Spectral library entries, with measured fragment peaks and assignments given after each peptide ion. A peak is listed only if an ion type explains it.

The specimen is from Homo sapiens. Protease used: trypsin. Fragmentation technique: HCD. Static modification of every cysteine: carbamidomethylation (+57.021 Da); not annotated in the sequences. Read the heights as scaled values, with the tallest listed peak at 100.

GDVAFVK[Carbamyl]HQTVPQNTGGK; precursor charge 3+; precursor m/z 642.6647
110.071 | 3 "H immonium"
120.081 | 4 "F immonium"
129.102 | 9 "y1-H2O"
143.118 | 3 "int(VA-CO)"
147.112 | 3 "y1"
171.113 | 3 "int(VA)"
173.055 | 6 "b2"
204.134 | 3 "y2"
219.112 | 3 "int(AF)"
226.118 | 6 "int(PQ)"
244.129 | 7 "a3"
261.155 | 7 "y3"
272.124 | 32 "b3"
315.166 | 4 "a4"
318.182 | 3 "int(VAF)"
340.161 | 3 "int(PQN)"
343.161 | 12 "b4"
351.182 | 19 "y7++"
362.203 | 5 "y4"
441.209 | 3 "int(PQNT)"
476.245 | 6 "y5"
490.229 | 4 "b5"
554.779 | 4 "b10-H2O++"
563.785 | 3 "b10++"
583.798 | 11 "y11++"
604.305 | 3 "y6"
660.837 | 3 "y12-NH3++"
669.347 | 4 "y12++"
669.849 | 5 "y12++ 13C"
683.346 | 5 "y7-H2O"
701.357 | 100 "y7"
710.374 | 2 "y13-NH3++"
718.884 | 7 "y13++"
783.908 | 6 "y14-NH3++"
784.405 | 7 "y14-NH3++ 13C"
792.418 | 12 "y14++"
800.426 | 7 "y8"
819.422 | 8 "y15-NH3++"
827.937 | 8 "y15++"
901.475 | 7 "y9"
1012.504 | 3 "y10-NH3"
1029.533 | 5 "y10"
1108.556 | 3 "b10-H2O"
1109.546 | 3 "b10-NH3"
1126.569 | 3 "b10"
1166.591 | 6 "y11"
1225.624 | 3 "b11"
Reliability: 99%

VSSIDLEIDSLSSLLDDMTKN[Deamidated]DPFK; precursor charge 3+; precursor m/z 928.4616
129.102 | 8 "y1-H2O"
130.086 | 7 "y1-NH3"
147.112 | 11 "y1"
159.112 | 36 "a2"
169.097 | 15 "b2-H2O"
173.128 | 44 "int(SI-CO)"
175.071 | 7 "int(SS)"
187.107 | 36 "b2"
201.122 | 35 "int(SI)"
215.137 | 7 "int(LE-CO)"
229.117 | 26 "int(ID)"
243.133 | 19 "int(LE)"
245.128 | 7 "int(PF)"
256.128 | 83 "b3-H2O"
270.144 | 17 "int(SSI-H2O)"
274.140 | 15 "b3"
288.155 | 8 "int(SSI)"
294.180 | 7 "y2"
298.139 | 20 "int(SID-H2O)"
316.150 | 35 "int(SID)"
340.148 | 6 "int(DLE-H2O)"
358.160 | 35 "int(DLE)"
369.213 | 18 "b4-H2O"
391.233 | 100 "y3"
403.182 | 21 "int(SSID)"
429.233 | 7 "int(SIDL)"
471.243 | 21 "int(IDLE)"
484.237 | 8 "b5-H2O"
502.250 | 10 "b5"
506.259 | 20 "y4"
615.330 | 6 "b6"
621.287 | 10 "y5"
726.357 | 6 "b7-H2O"
744.375 | 7 "b7"
749.381 | 9 "y6"
850.431 | 10 "y7"
981.465 | 12 "y8"
1096.492 | 21 "y9"
1211.517 | 22 "y10"
1324.610 | 19 "y11"
1524.721 | 6 "y13"
1611.758 | 10 "y14"
Reliability: 99%

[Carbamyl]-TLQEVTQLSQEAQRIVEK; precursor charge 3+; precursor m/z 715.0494
145.061 | 4 "b1"
147.113 | 5 "y1"
230.113 | 26 "int(TQ)"
240.134 | 26 "b2-H2O"
242.150 | 21 "int(LQ)"
258.107 | 10 "int(QE)"
258.145 | 17 "b2"
276.153 | 7 "y2"
343.199 | 5 "int(TQL)"
371.191 | 6 "int(LQE)"
375.223 | 5 "y3"
422.256 | 5 "y7++"
458.226 | 8 "int(QEVT)"
515.249 | 17 "b4"
594.321 | 10 "y10++"
650.870 | 6 "y11++"
706.381 | 8 "y12-NH3++"
765.416 | 68 "y13++"
806.433 | 6 "y14-NH3++"
814.953 | 45 "y14++"
843.493 | 6 "y7"
870.467 | 28 "y15-H2O++"
879.471 | 100 "y15++"
934.990 | 41 "y16-NH3++"
935.489 | 56 "y16-NH3++ 13C"
943.499 | 93 "y16++"
1000.045 | 9 "y17++"
1100.594 | 7 "y9"
1187.631 | 28 "y10"
Reliability: 99%